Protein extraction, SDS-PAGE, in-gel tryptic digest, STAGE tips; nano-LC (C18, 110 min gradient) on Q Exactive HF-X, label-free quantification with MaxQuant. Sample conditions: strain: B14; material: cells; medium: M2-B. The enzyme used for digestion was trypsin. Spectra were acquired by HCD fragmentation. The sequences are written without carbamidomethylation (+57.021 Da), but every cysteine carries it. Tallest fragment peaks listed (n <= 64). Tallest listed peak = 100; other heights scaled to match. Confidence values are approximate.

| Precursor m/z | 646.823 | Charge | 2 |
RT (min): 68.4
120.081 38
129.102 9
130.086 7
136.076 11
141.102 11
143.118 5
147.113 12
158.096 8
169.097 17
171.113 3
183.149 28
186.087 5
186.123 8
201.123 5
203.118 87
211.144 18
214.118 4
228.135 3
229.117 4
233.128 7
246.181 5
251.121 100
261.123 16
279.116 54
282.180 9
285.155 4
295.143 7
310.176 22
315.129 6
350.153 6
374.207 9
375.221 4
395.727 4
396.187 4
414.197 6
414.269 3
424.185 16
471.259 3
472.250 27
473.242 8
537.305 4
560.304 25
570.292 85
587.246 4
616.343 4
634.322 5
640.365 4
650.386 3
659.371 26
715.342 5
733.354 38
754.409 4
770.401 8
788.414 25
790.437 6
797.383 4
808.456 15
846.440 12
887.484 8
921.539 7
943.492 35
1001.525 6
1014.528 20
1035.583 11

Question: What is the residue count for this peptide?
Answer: 10 residues.

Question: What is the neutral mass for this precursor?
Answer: Subtract 1.00728 from the m/z and multiply the result by 2: 1291.631 Da.

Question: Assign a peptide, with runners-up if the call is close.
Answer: FMAPIYPYYK (confidence 0.99)

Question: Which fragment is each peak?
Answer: y1 at 147.11, y2 at 310.18, y3 at 473.24, y4 at 570.29, y5 at 733.35, y6 at 846.44, y7 at 943.49, y7²⁺ at 472.25, y8 at 1014.53, b2 at 279.12, b3 at 350.15, y1-H2O at 129.10, y1-NH3 at 130.09, a2 at 251.12, internal AP-CO at 141.10, internal AP at 169.10, internal PI-CO at 183.15, internal PI at 211.14, internal YP-CO at 233.13, internal YP at 261.12, internal API at 282.18, internal PIY at 374.21, internal YPY at 424.19, internal PIYP at 471.26, internal YPYY at 587.25, internal PIYPY at 634.32, internal PIYPYY at 797.38, imm(F) at 120.08, imm(Y) at 136.08

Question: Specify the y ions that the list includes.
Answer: y1, y2, y3, y4, y5, y6, y7 and y8.